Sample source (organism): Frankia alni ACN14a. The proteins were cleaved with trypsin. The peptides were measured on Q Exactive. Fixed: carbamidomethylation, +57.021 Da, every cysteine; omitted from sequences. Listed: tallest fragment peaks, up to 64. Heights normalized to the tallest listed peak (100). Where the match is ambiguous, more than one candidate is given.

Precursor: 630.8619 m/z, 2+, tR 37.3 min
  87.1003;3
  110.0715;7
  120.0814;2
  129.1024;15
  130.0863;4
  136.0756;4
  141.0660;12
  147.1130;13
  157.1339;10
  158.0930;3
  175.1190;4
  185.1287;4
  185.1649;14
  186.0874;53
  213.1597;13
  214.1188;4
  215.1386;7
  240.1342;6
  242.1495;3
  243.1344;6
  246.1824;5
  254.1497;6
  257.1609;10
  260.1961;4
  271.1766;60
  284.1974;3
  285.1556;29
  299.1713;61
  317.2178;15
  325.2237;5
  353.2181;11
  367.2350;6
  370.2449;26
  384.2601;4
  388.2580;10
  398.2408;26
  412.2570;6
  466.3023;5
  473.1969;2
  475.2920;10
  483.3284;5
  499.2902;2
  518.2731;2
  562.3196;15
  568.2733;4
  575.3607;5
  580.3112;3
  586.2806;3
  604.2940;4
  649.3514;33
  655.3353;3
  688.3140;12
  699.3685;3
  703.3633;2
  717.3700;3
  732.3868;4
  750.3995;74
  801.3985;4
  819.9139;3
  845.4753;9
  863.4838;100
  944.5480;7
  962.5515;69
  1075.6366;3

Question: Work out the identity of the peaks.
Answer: 147.1130 = y1+, 260.1961 = y2+, 317.2178 = y3+, 388.2580 = y4+, 475.2920 = y5+, 562.3196 = y6+, 649.3514 = y7+, 750.3995 = y8+, 863.4838 = y9+, 962.5515 = y10+, 1075.6366 = y11+, 186.0874 = b3+, 299.1713 = b4+, 398.2408 = b5+, 129.1024 = y1-H2O+, 130.0863 = y1-NH3+, 370.2449 = y4-H2O+, 732.3868 = y8-H2O+, 845.4753 = y9-H2O+, 944.5480 = y10-H2O+, 158.0930 = a3+, 271.1766 = a4+, 157.1339 = AI-CO internal, 185.1287 = AI internal, 185.1649 = IV-CO internal, 213.1597 = IV internal, 215.1386 = LT internal, 242.1495 = GAI internal, 284.1974 = AIV internal

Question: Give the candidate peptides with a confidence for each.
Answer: GGAIVLTSSSAGLK
ID confidence: very strong, 99%